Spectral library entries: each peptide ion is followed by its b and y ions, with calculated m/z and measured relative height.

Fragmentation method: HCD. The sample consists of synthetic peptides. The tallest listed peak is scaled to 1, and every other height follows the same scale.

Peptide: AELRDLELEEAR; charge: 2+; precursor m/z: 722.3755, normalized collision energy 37
175.119 ... 0.450 "y(1)"
201.087 ... 0.290 "b(2)"
246.156 ... 0.960 "y(2)"
314.171 ... 0.030 "b(3)"
375.199 ... 0.220 "y(3)"
414.217 ... 0.020 "b(7)²⁺"
470.272 ... 0.080 "b(4)"
470.759 ... 0.010 "b(8)²⁺"
504.241 ... 0.100 "y(4)"
565.794 ... 0.040 "y(9)²⁺"
585.299 ... 0.150 "b(5)"
617.325 ... 0.280 "y(5)"
622.336 ... 1.000 "y(10)²⁺"
686.857 ... 0.010 "y(11)²⁺"
698.383 ... 0.060 "b(6)"
746.368 ... 0.190 "y(6)"
827.426 ... 0.340 "b(7)"
859.452 ... 0.300 "y(7)"
940.510 ... 0.150 "b(8)"
974.479 ... 0.360 "y(8)"
1069.552 ... 0.290 "b(9)"
1198.595 ... 0.280 "b(10)"
1269.632 ... 0.050 "b(11)"

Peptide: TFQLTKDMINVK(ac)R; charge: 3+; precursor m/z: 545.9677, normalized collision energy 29
175.119 ... 0.110 "y(1)"
249.123 ... 0.320 "b(2)"
279.672 ... 0.020 "y(4)²⁺"
336.214 ... 0.020 "y(5)²⁺"
345.224 ... 0.150 "y(2)"
377.182 ... 0.110 "b(3)"
417.721 ... 0.050 "b(7)²⁺"
444.293 ... 0.160 "y(3)"
459.247 ... 0.010 "y(7)²⁺"
490.266 ... 0.020 "b(4)"
523.295 ... 0.220 "y(8)²⁺"
558.336 ... 0.800 "y(4)"
573.819 ... 0.420 "y(9)²⁺"
630.361 ... 0.650 "y(10)²⁺"
671.420 ... 0.260 "y(5)"
694.390 ... 1.000 "y(11)²⁺"
767.924 ... 0.100 "y(12)²⁺"
802.460 ... 0.160 "y(6)"
834.436 ... 0.160 "b(7)"
917.487 ... 0.330 "y(7)"
965.476 ... 0.200 "b(8)"
1045.582 ... 0.080 "y(8)"
1146.630 ... 0.110 "y(9)"

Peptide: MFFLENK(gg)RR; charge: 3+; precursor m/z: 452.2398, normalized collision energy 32
175.119 ... 0.050 "y(1)"
279.116 ... 0.040 "b(2)"
344.204 ... 0.080 "y(4)²⁺"
408.725 ... 0.040 "y(5)²⁺"
465.267 ... 0.170 "y(6)²⁺"
538.802 ... 1.000 "y(7)²⁺"
612.336 ... 0.880 "y(8)²⁺"